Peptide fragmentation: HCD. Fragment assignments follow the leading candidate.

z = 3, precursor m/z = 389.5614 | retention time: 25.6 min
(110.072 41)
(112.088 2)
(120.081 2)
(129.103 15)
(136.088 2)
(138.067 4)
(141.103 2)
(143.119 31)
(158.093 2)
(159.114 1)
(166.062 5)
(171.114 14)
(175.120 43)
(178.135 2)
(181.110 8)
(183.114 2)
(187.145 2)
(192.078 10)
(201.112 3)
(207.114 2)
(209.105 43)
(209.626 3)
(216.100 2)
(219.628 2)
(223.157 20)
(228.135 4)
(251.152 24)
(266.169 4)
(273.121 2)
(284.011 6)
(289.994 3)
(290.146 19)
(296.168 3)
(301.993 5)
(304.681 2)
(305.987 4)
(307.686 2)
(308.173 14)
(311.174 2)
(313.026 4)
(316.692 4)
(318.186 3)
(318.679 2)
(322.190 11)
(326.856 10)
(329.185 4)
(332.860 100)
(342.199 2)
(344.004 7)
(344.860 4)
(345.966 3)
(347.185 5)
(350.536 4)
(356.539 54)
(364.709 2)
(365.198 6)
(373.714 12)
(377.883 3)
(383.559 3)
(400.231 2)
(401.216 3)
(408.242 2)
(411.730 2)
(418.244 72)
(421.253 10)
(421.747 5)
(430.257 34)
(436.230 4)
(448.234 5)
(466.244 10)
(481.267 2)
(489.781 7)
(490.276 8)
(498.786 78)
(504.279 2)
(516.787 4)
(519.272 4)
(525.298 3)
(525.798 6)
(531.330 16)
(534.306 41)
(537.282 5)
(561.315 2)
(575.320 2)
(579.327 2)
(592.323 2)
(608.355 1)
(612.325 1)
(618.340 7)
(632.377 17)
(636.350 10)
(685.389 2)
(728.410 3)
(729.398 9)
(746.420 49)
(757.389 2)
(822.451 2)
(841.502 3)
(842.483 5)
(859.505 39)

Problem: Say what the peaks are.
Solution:
175.12  y1 +R
290.15  y2 +D
418.24  y3 +K
209.63  y3 2+
531.33  y4 +L
266.17  y4 2+
632.38  y5 +T
316.69  y5 2+
746.42  y6 +N
373.71  y6 2+
859.51  y7 +L
430.26  y7 2+
498.79  y8 2+ +H
332.86  y8 3+
534.31  y9 2+ +A
356.54  y9 3+
171.11  b2 +VA
308.17  b3 +H
636.35  b6 +LNT
318.68  b6 2+
158.09  y1-NH3
273.12  y2-NH3
400.23  y3-H2O
401.22  y3-NH3
201.11  y3-NH3 2+
307.69  y5-H2O 2+
728.41  y6-H2O
729.40  y6-NH3
364.71  y6-H2O 2+
365.20  y6-NH3 2+
841.50  y7-H2O
842.48  y7-NH3
421.75  y7-NH3 2+
489.78  y8-H2O 2+
490.28  y8-NH3 2+
525.30  y9-H2O 2+
618.34  b6-H2O
143.12  a2
608.36  a6
383.56  precursor-H2O 3+
181.11  internal AH-CO
209.11  internal AH
216.10  internal NT
223.16  internal HL-CO
228.14  internal LN
251.15  internal HL
311.17  internal LNT-H2O
322.19  internal AHL
329.19  internal LNT
466.24  internal HLNT
110.07  H immonium
112.09  R-NH3 immonium

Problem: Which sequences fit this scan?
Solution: VAHLNTLKDR
Conf.: near certain, 99%